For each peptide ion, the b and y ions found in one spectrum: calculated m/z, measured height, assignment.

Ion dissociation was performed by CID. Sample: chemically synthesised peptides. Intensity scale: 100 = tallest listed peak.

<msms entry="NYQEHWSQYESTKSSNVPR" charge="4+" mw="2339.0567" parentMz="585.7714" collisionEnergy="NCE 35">
<peaks>
<ion mz="688.32" intensity="100" ann="y17(3+)"/>
<ion mz="634.32" intensity="88" ann="y11(2+)"/>
<ion mz="552.79" intensity="60" ann="y10(2+)"/>
<ion mz="488.26" intensity="53" ann="y9(2+)"/>
<ion mz="683.28" intensity="50" ann="b10(2+)"/>
<ion mz="742.68" intensity="38" ann="y18(3+)"/>
<ion mz="645.64" intensity="33" ann="y16(3+)"/>
<ion mz="561.25" intensity="30" ann="b13(3+)"/>
<ion mz="698.35" intensity="21" ann="y12(2+)"/>
<ion mz="537.23" intensity="21" ann="b8(2+)"/>
<ion mz="423.21" intensity="14" ann="y11(3+)"/>
<ion mz="602.62" intensity="14" ann="y15(3+)"/>
<ion mz="278.11" intensity="13" ann="b2"/>
<ion mz="618.76" intensity="11" ann="b9(2+)"/>
<ion mz="741.86" intensity="9" ann="y13(2+)"/>
<ion mz="465.90" intensity="8" ann="y12(3+)"/>
<ion mz="485.28" intensity="7" ann="y4"/>
<ion mz="406.17" intensity="7" ann="b3"/>
<ion mz="272.17" intensity="6" ann="y2"/>
<ion mz="672.27" intensity="6" ann="b5"/>
<ion mz="473.20" intensity="5" ann="b7(2+)"/>
<ion mz="535.21" intensity="5" ann="b4"/>
<ion mz="659.35" intensity="5" ann="y6"/>
<ion mz="928.40" intensity="5" ann="b15(2+)"/>
<ion mz="429.68" intensity="4" ann="b6(2+)"/>
<ion mz="1073.44" intensity="4" ann="b8"/>
<ion mz="494.91" intensity="4" ann="y13(3+)"/>
<ion mz="841.37" intensity="3" ann="b13(2+)"/>
<ion mz="945.38" intensity="3" ann="b7"/>
<ion mz="834.90" intensity="3" ann="y14(2+)"/>
<ion mz="368.86" intensity="3" ann="y10(3+)"/>
<ion mz="175.12" intensity="3" ann="y1"/>
<ion mz="777.32" intensity="3" ann="b12(2+)"/>
<ion mz="657.28" intensity="3" ann="b16(3+)"/>
<ion mz="858.35" intensity="3" ann="b6"/>
<ion mz="371.24" intensity="3" ann="y3"/>
<ion mz="903.43" intensity="3" ann="y15(2+)"/>
<ion mz="787.44" intensity="2" ann="y7"/>
<ion mz="243.15" intensity="2" ann="y4(2+)"/>
<ion mz="722.66" intensity="2" ann="b18(3+)"/>
<ion mz="394.22" intensity="2" ann="y7(2+)"/>
<ion mz="330.18" intensity="2" ann="y6(2+)"/>
<ion mz="286.66" intensity="1" ann="y5(2+)"/>
<ion mz="325.85" intensity="1" ann="y9(3+)"/>
<ion mz="336.64" intensity="1" ann="b5(2+)"/>
<ion mz="975.52" intensity="1" ann="y9"/>
<ion mz="263.15" intensity="1" ann="y7(3+)"/>
<ion mz="1083.48" intensity="1" ann="b18(2+)"/>
<ion mz="186.12" intensity="1" ann="y3(2+)"/>
<ion mz="888.49" intensity="1" ann="y8"/>
<ion mz="1236.51" intensity="1" ann="b9"/>
<ion mz="1113.51" intensity="1" ann="y18(2+)"/>
<ion mz="1365.55" intensity="1" ann="b10"/>
<ion mz="1267.63" intensity="1" ann="y11"/>
</peaks>
</msms>

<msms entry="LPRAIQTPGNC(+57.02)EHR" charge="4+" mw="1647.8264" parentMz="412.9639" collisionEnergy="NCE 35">
<peaks>
<ion mz="404.52" intensity="100" ann="y10(3+)"/>
<ion mz="435.19" intensity="53" ann="y7(2+)"/>
<ion mz="512.59" intensity="37" ann="y13(3+)"/>
<ion mz="485.71" intensity="30" ann="y8(2+)"/>
<ion mz="390.74" intensity="14" ann="b7(2+)"/>
<ion mz="340.22" intensity="14" ann="b6(2+)"/>
<ion mz="290.46" intensity="10" ann="y7(3+)"/>
<ion mz="480.24" intensity="5" ann="y12(3+)"/>
<ion mz="312.18" intensity="4" ann="y2"/>
<ion mz="551.37" intensity="3" ann="b5"/>
<ion mz="276.19" intensity="3" ann="b5(2+)"/>
<ion mz="549.74" intensity="3" ann="y9(2+)"/>
<ion mz="324.14" intensity="3" ann="y8(3+)"/>
<ion mz="386.66" intensity="3" ann="y6(2+)"/>
<ion mz="367.25" intensity="3" ann="b3"/>
<ion mz="679.42" intensity="2" ann="b6"/>
<ion mz="441.22" intensity="2" ann="y3"/>
<ion mz="780.47" intensity="2" ann="b7"/>
<ion mz="175.12" intensity="2" ann="y1"/>
<ion mz="156.59" intensity="2" ann="y2(2+)"/>
<ion mz="211.14" intensity="2" ann="b2"/>
<ion mz="438.28" intensity="2" ann="b4"/>
<ion mz="492.25" intensity="1" ann="b13(3+)"/>
<ion mz="301.13" intensity="1" ann="y4(2+)"/>
<ion mz="358.15" intensity="1" ann="y5(2+)"/>
<ion mz="524.80" intensity="1" ann="b10(2+)"/>
<ion mz="439.27" intensity="1" ann="b8(2+)"/>
<ion mz="601.25" intensity="1" ann="y4"/>
<ion mz="184.13" intensity="1" ann="b3(2+)"/>
<ion mz="201.09" intensity="1" ann="y4(3+)"/>
<ion mz="772.32" intensity="1" ann="y6"/>
<ion mz="669.34" intensity="1" ann="b12(2+)"/>
<ion mz="258.11" intensity="1" ann="y6(3+)"/>
<ion mz="869.37" intensity="1" ann="y7"/>
<ion mz="219.64" intensity="1" ann="b4(2+)"/>
<ion mz="604.81" intensity="1" ann="b11(2+)"/>
<ion mz="715.29" intensity="1" ann="y5"/>
<ion mz="719.85" intensity="1" ann="y12(2+)"/>
<ion mz="239.10" intensity="1" ann="y5(3+)"/>
<ion mz="606.28" intensity="1" ann="y10(2+)"/>
<ion mz="221.11" intensity="1" ann="y3(2+)"/>
<ion mz="641.80" intensity="1" ann="y11(2+)"/>
<ion mz="877.53" intensity="1" ann="b8"/>
<ion mz="934.55" intensity="1" ann="b9"/>
</peaks>
</msms>

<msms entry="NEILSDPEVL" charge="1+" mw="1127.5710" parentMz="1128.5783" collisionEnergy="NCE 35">
<peaks>
<ion mz="997.48" intensity="100" ann="b9"/>
<ion mz="457.27" intensity="24" ann="y4"/>
<ion mz="672.32" intensity="19" ann="b6"/>
<ion mz="898.42" intensity="9" ann="b8"/>
<ion mz="357.18" intensity="9" ann="b3"/>
<ion mz="772.41" intensity="8" ann="y7"/>
<ion mz="470.26" intensity="7" ann="b4"/>
<ion mz="885.49" intensity="7" ann="y8"/>
<ion mz="659.32" intensity="7" ann="y6"/>
<ion mz="572.29" intensity="5" ann="y5"/>
<ion mz="557.29" intensity="2" ann="b5"/>
<ion mz="769.37" intensity="1" ann="b7"/>
<ion mz="1014.54" intensity="1" ann="y9"/>
<ion mz="360.21" intensity="1" ann="y3"/>
</peaks>
</msms>

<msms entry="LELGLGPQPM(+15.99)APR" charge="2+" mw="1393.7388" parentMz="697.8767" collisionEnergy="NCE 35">
<peaks>
<ion mz="869.43" intensity="100" ann="y8"/>
<ion mz="812.41" intensity="75" ann="y7"/>
<ion mz="576.81" intensity="67" ann="y11(2+)"/>
<ion mz="587.30" intensity="60" ann="y5"/>
<ion mz="680.40" intensity="35" ann="b7"/>
<ion mz="583.34" intensity="34" ann="b6"/>
<ion mz="808.46" intensity="31" ann="b8"/>
<ion mz="526.32" intensity="21" ann="b5"/>
<ion mz="1039.54" intensity="15" ann="y10"/>
<ion mz="1123.58" intensity="11" ann="b11"/>
<ion mz="520.27" intensity="11" ann="y10(2+)"/>
<ion mz="413.24" intensity="10" ann="b4"/>
<ion mz="982.51" intensity="10" ann="y9"/>
<ion mz="272.17" intensity="8" ann="y2"/>
<ion mz="1052.54" intensity="8" ann="b10"/>
<ion mz="491.76" intensity="7" ann="y9(2+)"/>
<ion mz="343.21" intensity="7" ann="y3"/>
<ion mz="435.22" intensity="6" ann="y8(2+)"/>
<ion mz="406.71" intensity="5" ann="y7(2+)"/>
<ion mz="1152.62" intensity="5" ann="y11"/>
<ion mz="243.13" intensity="5" ann="b2"/>
<ion mz="356.22" intensity="5" ann="b3"/>
<ion mz="905.51" intensity="4" ann="b9"/>
<ion mz="715.36" intensity="3" ann="y6"/>
<ion mz="358.18" intensity="3" ann="y6(2+)"/>
<ion mz="490.24" intensity="3" ann="y4"/>
<ion mz="1220.63" intensity="1" ann="b12"/>
<ion mz="1281.66" intensity="1" ann="y12"/>
</peaks>
</msms>

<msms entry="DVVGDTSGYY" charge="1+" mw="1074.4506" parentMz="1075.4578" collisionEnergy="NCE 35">
<peaks>
<ion mz="894.38" intensity="100" ann="b9"/>
<ion mz="861.36" intensity="18" ann="y8"/>
<ion mz="762.29" intensity="11" ann="y7"/>
<ion mz="731.32" intensity="9" ann="b8"/>
<ion mz="587.27" intensity="8" ann="b6"/>
<ion mz="674.30" intensity="5" ann="b7"/>
<ion mz="590.25" intensity="3" ann="y5"/>
<ion mz="705.27" intensity="2" ann="y6"/>
<ion mz="486.22" intensity="2" ann="b5"/>
<ion mz="489.20" intensity="1" ann="y4"/>
<ion mz="371.19" intensity="1" ann="b4"/>
<ion mz="960.43" intensity="1" ann="y9"/>
<ion mz="345.14" intensity="1" ann="y2"/>
<ion mz="402.17" intensity="1" ann="y3"/>
<ion mz="314.17" intensity="1" ann="b3"/>
</peaks>
</msms>

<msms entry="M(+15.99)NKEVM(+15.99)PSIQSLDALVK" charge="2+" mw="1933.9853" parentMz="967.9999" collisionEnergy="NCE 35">
<peaks>
<ion mz="1170.67" intensity="100" ann="y11"/>
<ion mz="1317.71" intensity="29" ann="y12"/>
<ion mz="837.46" intensity="21" ann="y15(2+)"/>
<ion mz="765.33" intensity="19" ann="b6"/>
<ion mz="1416.78" intensity="16" ann="y13"/>
<ion mz="430.30" intensity="15" ann="y4"/>
<ion mz="618.29" intensity="13" ann="b5"/>
<ion mz="1505.70" intensity="13" ann="b13"/>
<ion mz="1545.82" intensity="12" ann="y14"/>
<ion mz="873.50" intensity="9" ann="y8"/>
<ion mz="745.45" intensity="9" ann="y7"/>
<ion mz="519.22" intensity="8" ann="b4"/>
<ion mz="845.41" intensity="7" ann="b15(2+)"/>
<ion mz="894.48" intensity="7" ann="y16(2+)"/>
<ion mz="894.95" intensity="7" ann="b16(2+)"/>
<ion mz="1062.50" intensity="5" ann="b9"/>
<ion mz="1073.62" intensity="5" ann="y10"/>
<ion mz="545.33" intensity="5" ann="y5"/>
<ion mz="788.87" intensity="5" ann="b14(2+)"/>
<ion mz="949.41" intensity="4" ann="b8"/>
<ion mz="1190.55" intensity="4" ann="b10"/>
<ion mz="986.59" intensity="3" ann="y9"/>
<ion mz="390.18" intensity="3" ann="b3"/>
<ion mz="1689.82" intensity="3" ann="b15"/>
<ion mz="437.26" intensity="3" ann="y8(2+)"/>
<ion mz="658.41" intensity="3" ann="y6"/>
<ion mz="1390.67" intensity="2" ann="b12"/>
<ion mz="359.27" intensity="2" ann="y3"/>
<ion mz="537.31" intensity="2" ann="y10(2+)"/>
<ion mz="753.35" intensity="2" ann="b13(2+)"/>
<ion mz="1576.73" intensity="2" ann="b14"/>
<ion mz="773.41" intensity="2" ann="y14(2+)"/>
<ion mz="1788.89" intensity="2" ann="b16"/>
<ion mz="659.36" intensity="1" ann="y12(2+)"/>
<ion mz="585.84" intensity="1" ann="y11(2+)"/>
<ion mz="639.30" intensity="1" ann="b11(2+)"/>
<ion mz="1673.91" intensity="1" ann="y15"/>
<ion mz="695.84" intensity="1" ann="b12(2+)"/>
<ion mz="1277.59" intensity="1" ann="b11"/>
<ion mz="531.75" intensity="1" ann="b9(2+)"/>
<ion mz="475.21" intensity="1" ann="b8(2+)"/>
<ion mz="1787.96" intensity="1" ann="y16"/>
<ion mz="862.38" intensity="1" ann="b7"/>
</peaks>
</msms>